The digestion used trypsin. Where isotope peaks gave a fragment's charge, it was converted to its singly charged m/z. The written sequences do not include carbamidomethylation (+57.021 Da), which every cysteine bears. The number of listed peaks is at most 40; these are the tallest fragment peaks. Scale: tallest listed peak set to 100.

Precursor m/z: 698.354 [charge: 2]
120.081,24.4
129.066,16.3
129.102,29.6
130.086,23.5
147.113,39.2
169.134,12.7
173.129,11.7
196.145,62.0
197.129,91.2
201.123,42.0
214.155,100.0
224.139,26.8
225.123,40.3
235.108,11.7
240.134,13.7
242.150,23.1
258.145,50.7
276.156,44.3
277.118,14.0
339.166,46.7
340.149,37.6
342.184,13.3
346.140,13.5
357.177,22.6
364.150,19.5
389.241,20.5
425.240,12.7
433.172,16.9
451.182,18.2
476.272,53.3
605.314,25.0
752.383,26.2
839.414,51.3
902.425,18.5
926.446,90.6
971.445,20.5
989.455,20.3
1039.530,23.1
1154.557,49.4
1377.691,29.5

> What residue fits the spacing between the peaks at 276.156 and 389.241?
The observed gap, 113.085, agrees with the residue mass of leucine or isoleucine (L/I), 113.084.

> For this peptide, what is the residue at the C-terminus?
Residue: lysine (K).

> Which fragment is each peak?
{"y_1 +K": 147.113, "y_2 +E": 276.156, "y_3 +I": 389.241, "y_4 +S": 476.272, "y_5 +E": 605.314, "y_6 +F": 752.383, "y_7 +S": 839.414, "y_8 +S": 926.446, "y_9 +L": 1039.530, "y_10 +D": 1154.557, "b_2 +QL": 242.150, "b_3 +D": 357.177, "y_1-H2O": 129.102, "y_1-NH3": 130.086, "y_2-H2O": 258.145, "b_2-H2O": 224.139, "b_2-NH3": 225.123, "b_3-H2O": 339.166, "b_3-NH3": 340.149, "b_8-H2O": 902.425, "b_9-H2O": 989.455, "a_2": 214.155, "LS-CO internal": 173.129, "LS internal": 201.123, "SF internal": 235.108, "FE internal": 277.118, "SFE-H2O internal": 346.140, "SFE internal": 364.150, "SSFE internal": 451.182, "Imm-F": 120.081}

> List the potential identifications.
QLDLSSFESIEK
How sure: 0.99

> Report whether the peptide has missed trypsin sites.
No, none.

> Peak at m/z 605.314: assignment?
m/z 605.314 is y_5: the last 5 residues (ESIEK), charge 1+.